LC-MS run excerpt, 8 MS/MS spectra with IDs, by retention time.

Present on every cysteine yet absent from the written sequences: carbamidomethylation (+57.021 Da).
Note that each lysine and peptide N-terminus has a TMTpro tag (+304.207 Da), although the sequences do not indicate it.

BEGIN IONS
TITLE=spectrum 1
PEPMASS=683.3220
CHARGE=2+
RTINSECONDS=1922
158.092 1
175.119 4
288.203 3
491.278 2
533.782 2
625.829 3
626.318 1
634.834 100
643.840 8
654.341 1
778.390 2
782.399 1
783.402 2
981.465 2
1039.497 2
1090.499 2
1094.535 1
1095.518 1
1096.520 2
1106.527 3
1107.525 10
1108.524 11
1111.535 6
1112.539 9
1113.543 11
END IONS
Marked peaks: 175.119 -> y1 +R; 288.203 -> y2 +L; 491.278 -> b2 +GE; 654.341 -> b3 +Y; 782.399 -> b4 +Q; 158.092 -> y1-NH3
Sequence: GEYQES[Phospho]LR 0.90
Monoisotopic mass: 1364.6298 Da
Precursor neutral mass: 1364.629 Da

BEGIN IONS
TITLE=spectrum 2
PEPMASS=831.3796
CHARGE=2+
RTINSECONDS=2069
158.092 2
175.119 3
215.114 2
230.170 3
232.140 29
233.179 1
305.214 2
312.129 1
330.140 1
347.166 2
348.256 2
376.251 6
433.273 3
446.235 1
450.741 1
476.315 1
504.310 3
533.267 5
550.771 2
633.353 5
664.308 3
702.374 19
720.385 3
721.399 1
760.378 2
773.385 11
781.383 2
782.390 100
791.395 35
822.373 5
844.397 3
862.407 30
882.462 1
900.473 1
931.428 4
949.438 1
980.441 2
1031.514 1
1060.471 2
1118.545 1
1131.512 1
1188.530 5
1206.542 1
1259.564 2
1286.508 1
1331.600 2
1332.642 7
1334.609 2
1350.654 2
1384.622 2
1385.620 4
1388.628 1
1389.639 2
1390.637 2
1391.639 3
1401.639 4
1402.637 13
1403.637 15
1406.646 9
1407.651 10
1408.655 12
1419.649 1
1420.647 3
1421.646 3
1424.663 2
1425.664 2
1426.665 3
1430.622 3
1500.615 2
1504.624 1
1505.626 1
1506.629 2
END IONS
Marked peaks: 175.119 -> y1 +R; 232.140 -> y2 +G; 347.166 -> y3 +D; 446.235 -> y4 +V; 533.267 -> y5 +S; 664.308 -> y6 +M; 862.407 -> y8 +PT; 1286.508 -> y12; 376.251 -> b1 +A; 433.273 -> b2 +G; 504.310 -> b3 +A; 633.353 -> b4 +E; 1430.622 -> b11; 158.092 -> y1-NH3; 215.114 -> y2-NH3; 330.140 -> y3-NH3; 844.397 -> y8-H2O; 931.428 -> y9-H3PO4; 1060.471 -> y10-H3PO4; 1131.512 -> y11-H3PO4; 1188.530 -> y12-H3PO4; 702.374 -> b5-H3PO4; 900.473 -> b7-H3PO4; 980.441 -> b7-H2O; 1031.514 -> b8-H3PO4; 1118.545 -> b9-H3PO4; 1332.642 -> b11-H3PO4; 348.256 -> a1; 476.315 -> a3; 782.390 -> p-H3PO4(2+); 822.373 -> p-H2O(2+); 305.214 -> whole tag
Sequence: AGAES[Phospho]PTMSVDGR 0.98
Monoisotopic mass: 1660.7452 Da
Precursor neutral mass: 1660.745 Da

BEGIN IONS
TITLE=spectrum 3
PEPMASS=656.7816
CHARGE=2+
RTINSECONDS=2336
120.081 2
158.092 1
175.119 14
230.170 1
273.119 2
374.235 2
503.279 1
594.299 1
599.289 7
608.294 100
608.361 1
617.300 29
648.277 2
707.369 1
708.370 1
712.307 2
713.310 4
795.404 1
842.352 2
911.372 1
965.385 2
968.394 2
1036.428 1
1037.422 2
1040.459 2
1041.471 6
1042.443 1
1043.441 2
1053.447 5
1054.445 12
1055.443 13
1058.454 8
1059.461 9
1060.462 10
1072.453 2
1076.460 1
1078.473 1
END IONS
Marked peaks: 175.119 -> y1 +R; 712.307 -> y6; 158.092 -> y1-NH3; 273.119 -> y2-NH3; 503.279 -> b2-H3PO4; 707.369 -> b4-H3PO4; 1040.459 -> b7-H3PO4; 648.277 -> p-NH3(2+); 120.081 -> imm. F
Sequence: S[Phospho]EGFSMDR 0.90
Monoisotopic mass: 1311.5491 Da
Precursor neutral mass: 1311.549 Da

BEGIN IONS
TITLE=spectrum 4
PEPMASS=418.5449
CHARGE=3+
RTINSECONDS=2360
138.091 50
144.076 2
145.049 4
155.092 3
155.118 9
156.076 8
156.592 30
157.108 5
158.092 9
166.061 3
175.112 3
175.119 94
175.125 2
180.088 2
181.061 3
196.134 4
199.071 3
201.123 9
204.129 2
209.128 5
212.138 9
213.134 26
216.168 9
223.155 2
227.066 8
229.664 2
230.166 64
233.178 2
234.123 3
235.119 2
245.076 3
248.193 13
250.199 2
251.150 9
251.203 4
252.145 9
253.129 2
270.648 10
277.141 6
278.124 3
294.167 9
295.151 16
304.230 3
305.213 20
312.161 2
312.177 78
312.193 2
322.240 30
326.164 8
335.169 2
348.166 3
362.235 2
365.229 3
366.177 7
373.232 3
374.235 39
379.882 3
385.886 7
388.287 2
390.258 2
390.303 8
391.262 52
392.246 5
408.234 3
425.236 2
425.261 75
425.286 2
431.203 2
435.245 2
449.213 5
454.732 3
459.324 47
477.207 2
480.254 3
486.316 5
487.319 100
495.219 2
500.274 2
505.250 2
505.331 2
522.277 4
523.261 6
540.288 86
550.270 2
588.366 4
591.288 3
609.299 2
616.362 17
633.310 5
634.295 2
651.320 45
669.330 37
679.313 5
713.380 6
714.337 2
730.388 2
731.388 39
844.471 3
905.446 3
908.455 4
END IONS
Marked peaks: 175.119 -> y1 +R; 312.177 -> y2 +H; 156.592 -> y2(2+); 425.261 -> y3 +L; 213.134 -> y3(2+); 540.288 -> y4 +D; 270.648 -> y4(2+); 669.330 -> y5 +E; 335.169 -> y5(2+); 714.337 -> b3 +S[Phospho]IE; 157.108 -> y1-H2O; 158.092 -> y1-NH3; 294.167 -> y2-H2O; 295.151 -> y2-NH3; 408.234 -> y3-NH3; 522.277 -> y4-H2O; 523.261 -> y4-NH3; 651.320 -> y5-H2O; 326.164 -> y5-H2O(2+); 487.319 -> b2-H3PO4; 616.362 -> b3-H3PO4; 731.388 -> b4-H3PO4; 844.471 -> b5-H3PO4; 385.886 -> p-H3PO4(3+); 223.155 -> int(LH-CO); 227.066 -> int(ED-H2O); 245.076 -> int(ED); 251.150 -> int(LH); 366.177 -> int(DLH); 495.219 -> int(EDLH); 305.213 -> whole tag
Sequence: S[Phospho]IEDLHR 0.85; S[Phospho]LEDIHR 0.10
The I/L forms fit the peaks equally well.
Monoisotopic mass: 1252.6138 Da
Precursor neutral mass: 1252.613 Da

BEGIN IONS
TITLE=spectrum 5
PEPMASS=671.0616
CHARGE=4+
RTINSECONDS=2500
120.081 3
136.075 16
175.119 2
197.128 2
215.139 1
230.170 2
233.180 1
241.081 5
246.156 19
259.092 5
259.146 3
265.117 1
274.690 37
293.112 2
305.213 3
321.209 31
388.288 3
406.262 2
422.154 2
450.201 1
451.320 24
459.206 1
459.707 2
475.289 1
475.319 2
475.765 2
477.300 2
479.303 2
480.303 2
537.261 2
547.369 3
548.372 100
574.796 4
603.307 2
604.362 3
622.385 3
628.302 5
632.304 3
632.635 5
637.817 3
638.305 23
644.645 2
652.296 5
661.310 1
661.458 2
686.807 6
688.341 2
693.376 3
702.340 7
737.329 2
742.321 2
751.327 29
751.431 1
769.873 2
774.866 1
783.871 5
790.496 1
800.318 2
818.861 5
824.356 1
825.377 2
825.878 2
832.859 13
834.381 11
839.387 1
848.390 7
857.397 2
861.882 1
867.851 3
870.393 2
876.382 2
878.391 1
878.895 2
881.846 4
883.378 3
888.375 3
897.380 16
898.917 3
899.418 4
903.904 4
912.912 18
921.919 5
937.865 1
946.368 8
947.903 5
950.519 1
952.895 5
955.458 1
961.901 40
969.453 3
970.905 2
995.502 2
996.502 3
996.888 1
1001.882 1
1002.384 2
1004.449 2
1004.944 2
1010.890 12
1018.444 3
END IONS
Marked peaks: 451.320 -> y1 +K; 548.372 -> y2 +P; 274.690 -> y2(2+); 661.458 -> y3 +I; 790.496 -> y4 +E; 406.262 -> b1 +T; 477.300 -> b2 +A; 693.376 -> b4 +SE; 950.519 -> b6 +TR; 475.765 -> b6(2+); 652.296 -> b9(2+) +S[Phospho]EG; 800.318 -> b11(2+) +S[Phospho]E; 881.846 -> b12(2+) +Y; 946.368 -> b13(2+) +E; 1010.890 -> b14(2+) +E; 574.796 -> b8-H3PO4(2+); 603.307 -> b9-H3PO4(2+); 686.807 -> b10-H3PO4(2+); 751.327 -> b11-H3PO4(2+); 832.859 -> b12-H3PO4(2+); 897.380 -> b13-H3PO4(2+); 961.901 -> b14-H3PO4(2+); 1001.882 -> b14-H2O(2+); 1002.384 -> b14-NH3(2+); 1018.444 -> b15-H3PO4(2+); 241.081 -> int(EE-H2O); 259.092 -> int(EE); 265.117 -> int(EY-CO); 293.112 -> int(EY); 422.154 -> int(EYE); 136.075 -> imm. Y; 305.213 -> whole tag
Sequence: TASETRS[Phospho]EGS[Phospho]EYEEIPK 0.95
Monoisotopic mass: 2680.2167 Da
Precursor neutral mass: 2680.217 Da

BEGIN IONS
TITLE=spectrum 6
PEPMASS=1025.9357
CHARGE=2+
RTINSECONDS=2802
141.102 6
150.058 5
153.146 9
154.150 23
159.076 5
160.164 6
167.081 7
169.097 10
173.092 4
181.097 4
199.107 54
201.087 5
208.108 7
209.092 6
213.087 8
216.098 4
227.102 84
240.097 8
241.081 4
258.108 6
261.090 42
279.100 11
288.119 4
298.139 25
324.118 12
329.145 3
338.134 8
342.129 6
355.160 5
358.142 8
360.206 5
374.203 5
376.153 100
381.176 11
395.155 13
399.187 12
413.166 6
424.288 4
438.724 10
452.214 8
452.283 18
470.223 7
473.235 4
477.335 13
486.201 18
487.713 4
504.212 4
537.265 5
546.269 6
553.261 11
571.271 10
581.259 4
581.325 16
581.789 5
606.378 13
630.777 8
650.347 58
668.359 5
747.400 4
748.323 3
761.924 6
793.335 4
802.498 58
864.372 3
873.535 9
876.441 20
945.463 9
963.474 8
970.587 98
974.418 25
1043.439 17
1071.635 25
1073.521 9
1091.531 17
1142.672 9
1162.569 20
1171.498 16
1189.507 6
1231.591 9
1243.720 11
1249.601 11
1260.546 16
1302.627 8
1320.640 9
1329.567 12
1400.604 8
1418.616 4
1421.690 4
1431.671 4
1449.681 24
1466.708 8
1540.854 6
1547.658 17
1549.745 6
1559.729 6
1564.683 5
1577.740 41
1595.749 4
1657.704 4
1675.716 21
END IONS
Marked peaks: 150.058 -> y1 +M; 279.100 -> y2 +E; 376.153 -> y3 +P; 504.212 -> y4 +Q; 452.283 -> b1 +F; 581.325 -> b2 +E; 748.323 -> b3 +S[Phospho]; 974.418 -> b5 +PE; 1189.507 -> b7 +SQ; 1260.546 -> b8 +A; 1418.616 -> b10 +SA; 1547.658 -> b11 +E; 1675.716 -> b12 +Q; 261.090 -> y2-H2O; 358.142 -> y3-H2O; 486.201 -> y4-H2O; 650.347 -> b3-H3PO4; 747.400 -> b4-H3PO4; 876.441 -> b5-H3PO4; 963.474 -> b6-H3PO4; 1043.439 -> b6-H2O; 1091.531 -> b7-H3PO4; 1171.498 -> b7-H2O; 1162.569 -> b8-H3PO4; 1249.601 -> b9-H3PO4; 1329.567 -> b9-H2O; 1320.640 -> b10-H3PO4; 1400.604 -> b10-H2O; 1449.681 -> b11-H3PO4; 1577.740 -> b12-H3PO4; 1657.704 -> b12-H2O; 424.288 -> a1; 159.076 -> int(AS); 173.092 -> int(AE-CO); 199.107 -> int(PE-CO); 201.087 -> int(AE); 209.092 -> int(PE-H2O); 216.098 -> int(SQ); 227.102 -> int(PE); 240.097 -> int(EQ-H2O); 258.108 -> int(EQ); 288.119 -> int(SAE); 329.145 -> int(AEQ); 355.160 -> int(EQP)
Sequence: FES[Phospho]PESQASAEQPEM 0.99
Monoisotopic mass: 2049.8563 Da
Precursor neutral mass: 2049.857 Da

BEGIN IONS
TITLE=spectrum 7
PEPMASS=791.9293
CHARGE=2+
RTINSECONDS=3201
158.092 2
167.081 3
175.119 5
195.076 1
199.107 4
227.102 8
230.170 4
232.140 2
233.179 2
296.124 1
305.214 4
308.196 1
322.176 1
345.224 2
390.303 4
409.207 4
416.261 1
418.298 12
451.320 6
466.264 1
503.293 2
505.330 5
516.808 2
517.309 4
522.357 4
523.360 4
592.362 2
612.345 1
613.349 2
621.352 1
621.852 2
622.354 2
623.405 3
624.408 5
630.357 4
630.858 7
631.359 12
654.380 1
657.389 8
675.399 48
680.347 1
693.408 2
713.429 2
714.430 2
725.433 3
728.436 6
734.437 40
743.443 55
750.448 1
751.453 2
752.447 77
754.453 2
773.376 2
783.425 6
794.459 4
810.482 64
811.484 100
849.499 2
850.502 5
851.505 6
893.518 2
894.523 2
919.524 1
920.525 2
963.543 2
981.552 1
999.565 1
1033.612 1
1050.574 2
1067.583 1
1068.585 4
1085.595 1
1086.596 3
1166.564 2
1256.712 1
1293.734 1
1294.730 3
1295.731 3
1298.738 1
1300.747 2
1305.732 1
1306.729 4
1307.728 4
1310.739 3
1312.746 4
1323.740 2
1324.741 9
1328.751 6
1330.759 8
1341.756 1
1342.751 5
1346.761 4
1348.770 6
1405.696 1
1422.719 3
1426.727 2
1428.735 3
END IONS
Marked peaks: 175.119 -> y1 +R; 232.140 -> y2 +G; 345.224 -> y3 +L; 416.261 -> y4 +A; 503.293 -> y5 +S; 713.429 -> y7 +PL; 810.482 -> y8 +P; 418.298 -> b1 +L; 505.330 -> b2 +S; 592.362 -> b3 +S; 773.376 -> b4 +T[Phospho]; 158.092 -> y1-NH3; 893.518 -> y9-H3PO4; 1067.583 -> y11-H3PO4; 675.399 -> b4-H3PO4; 390.303 -> a1; 308.196 -> int(PPL); 466.264 -> int(PPLSA); 305.214 -> whole tag
Sequence: LSST[Phospho]PPLSALGR 0.98
Monoisotopic mass: 1581.8452 Da
Precursor neutral mass: 1581.844 Da

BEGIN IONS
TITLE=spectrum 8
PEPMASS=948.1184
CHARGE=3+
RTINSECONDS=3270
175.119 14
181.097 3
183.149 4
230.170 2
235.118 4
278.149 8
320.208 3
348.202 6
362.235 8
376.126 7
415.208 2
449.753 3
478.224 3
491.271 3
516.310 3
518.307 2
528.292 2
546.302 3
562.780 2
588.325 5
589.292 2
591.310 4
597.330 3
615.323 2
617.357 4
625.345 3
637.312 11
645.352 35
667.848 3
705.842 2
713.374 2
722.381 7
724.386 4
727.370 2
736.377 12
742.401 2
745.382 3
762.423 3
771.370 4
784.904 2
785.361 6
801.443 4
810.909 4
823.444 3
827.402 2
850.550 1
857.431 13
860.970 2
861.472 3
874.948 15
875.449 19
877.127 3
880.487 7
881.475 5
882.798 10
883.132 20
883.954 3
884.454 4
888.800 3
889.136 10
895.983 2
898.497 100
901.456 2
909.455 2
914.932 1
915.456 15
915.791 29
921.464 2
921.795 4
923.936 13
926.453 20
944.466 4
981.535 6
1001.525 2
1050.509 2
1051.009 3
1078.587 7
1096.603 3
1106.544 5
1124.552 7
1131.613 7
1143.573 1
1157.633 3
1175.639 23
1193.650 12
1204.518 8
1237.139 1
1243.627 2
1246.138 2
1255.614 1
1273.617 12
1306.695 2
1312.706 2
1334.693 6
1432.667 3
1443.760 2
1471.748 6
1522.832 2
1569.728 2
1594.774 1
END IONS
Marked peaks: 175.119 -> y1 +R; 478.224 -> y4 +STD; 591.310 -> y5 +L; 801.443 -> y7 +PI; 898.497 -> y8 +P; 449.753 -> y8(2+); 1273.617 -> y11 +PPT[Phospho]; 637.312 -> y11(2+); 705.842 -> y12(2+) +H; 810.909 -> y14(2+) +PL; 362.235 -> b1 +G; 516.310 -> b3 +PG; 645.352 -> b4 +E; 742.401 -> b5 +P; 857.431 -> b6 +D; 1432.667 -> b11; 1569.728 -> b12 +H; 785.361 -> b12(2+); 880.487 -> y8-H2O; 881.475 -> y8-NH3; 981.535 -> y9-H3PO4; 491.271 -> y9-H3PO4(2+); 1078.587 -> y10-H3PO4; 1175.639 -> y11-H3PO4; 1255.614 -> y11-H2O; 588.325 -> y11-H3PO4(2+); 1312.706 -> y12-H3PO4; 1522.832 -> y14-H3PO4; 860.970 -> y16-H3PO4(2+); 944.466 -> y17-H3PO4(2+); 1050.509 -> y19-H3PO4(2+); 926.453 -> b7-H3PO4; 1124.552 -> b9-H3PO4; 1204.518 -> b9-H2O; 1334.693 -> b11-H3PO4; 1471.748 -> b12-H3PO4; 736.377 -> b12-H3PO4(2+); 784.904 -> b13-H3PO4(2+); 923.936 -> b15-H3PO4(2+); 617.357 -> a4; 915.456 -> p-H3PO4(3+); 235.118 -> int(HP); 348.202 -> int(PLH); 376.126 -> int(PPT[Phospho]); 546.302 -> int(PTPLH); 861.472 -> y16-H3PO4(2+) 13C; 915.791 -> p-H3PO4(3+) 13C; 1051.009 -> y19-H3PO4(2+) 13C
Sequence: GPGEPDS[Phospho]PTPLHPPT[Phospho]PPILSTDR 0.95
Monoisotopic mass: 2841.3312 Da
Precursor neutral mass: 2841.333 Da

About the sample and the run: The sample was obtained from Homo sapiens. The study builds a human iPSC-derived sensory neuron model of paclitaxel-induced axon degeneration and screens kinase inhibitors for neuroprotection, identifying STE20 kinases (MAP4K4, MINK1, TNIK) as targets. This dataset holds the 24 high-pH reversed-phase fractions of one TMTpro 18plex phosphoproteome multiplex, in which the compared conditions are mixed within each run. SDS lysis, reduction/alkylation, methanol/chloroform precipitation, Lys-C/trypsin digestion, Fe-NTA phosphopeptide enrichment, TMTpro 18plex labelling, high-pH reversed-phase fractionation into 24 fractions, LC-MS/MS on Orbitrap Ascend. The sample: run type: fraction series; extract: Fe-NTA phosphopeptide enrichment; fraction: 7. Proteolytic enzyme: trypsin. Acquisition: HCD on Orbitrap Ascend.